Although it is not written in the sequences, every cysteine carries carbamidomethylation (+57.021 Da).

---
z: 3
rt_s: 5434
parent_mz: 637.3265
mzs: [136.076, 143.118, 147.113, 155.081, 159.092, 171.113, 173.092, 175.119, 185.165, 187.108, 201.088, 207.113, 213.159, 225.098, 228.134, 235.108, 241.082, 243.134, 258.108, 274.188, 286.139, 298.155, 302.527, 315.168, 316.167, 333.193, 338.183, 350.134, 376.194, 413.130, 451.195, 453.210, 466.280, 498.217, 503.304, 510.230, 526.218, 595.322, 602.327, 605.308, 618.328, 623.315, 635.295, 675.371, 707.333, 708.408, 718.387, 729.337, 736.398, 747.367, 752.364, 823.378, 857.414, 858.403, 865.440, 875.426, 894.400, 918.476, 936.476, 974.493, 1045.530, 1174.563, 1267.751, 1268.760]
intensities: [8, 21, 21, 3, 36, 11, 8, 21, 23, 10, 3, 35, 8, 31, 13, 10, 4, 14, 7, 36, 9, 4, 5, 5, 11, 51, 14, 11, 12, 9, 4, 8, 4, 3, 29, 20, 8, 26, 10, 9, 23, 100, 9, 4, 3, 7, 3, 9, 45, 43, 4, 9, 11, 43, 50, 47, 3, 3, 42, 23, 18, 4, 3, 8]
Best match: SHIDGLIEAVQEDGLWK
Match probability: 0.99
Mods: none; Molecular formula: C85H132N22O28; Calculated monoisotopic mass: 1908.9581 Da; Share of listed intensity explained: 71%; Cleavages seen: 13 of 16; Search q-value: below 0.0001; Neutral mass: 1908.958 Da; Residues the ladder does not order: S1-H2, D13-L15
Fragment matches:
int GL-CO	143.12
y1	147.11
imm(W)	159.09
int GL	171.11
int EA-CO	173.09
int EA	201.09
b2	225.10
int VQ	228.13
int IE	243.13
int QE	258.11
int IDG	286.14
y2-NH3	316.17
y2	333.19
b3	338.18
b4	453.21
b5	510.23
a6	595.32
b6-H2O	605.31
y5	618.33
b6	623.32
a7	708.41
b7-H2O	718.39
b7	736.40
y6	747.37
y7-H2O	857.41
y7-NH3	858.40
b8	865.44
y7	875.43
b9-H2O	918.48
b9	936.48
y8	974.49
y9	1045.53
y10	1174.56

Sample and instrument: Taxon: Microbacterium sp. Recorded for this sample: strain: HG3. enzyme=trypsin. Instrument = Q Exactive HF.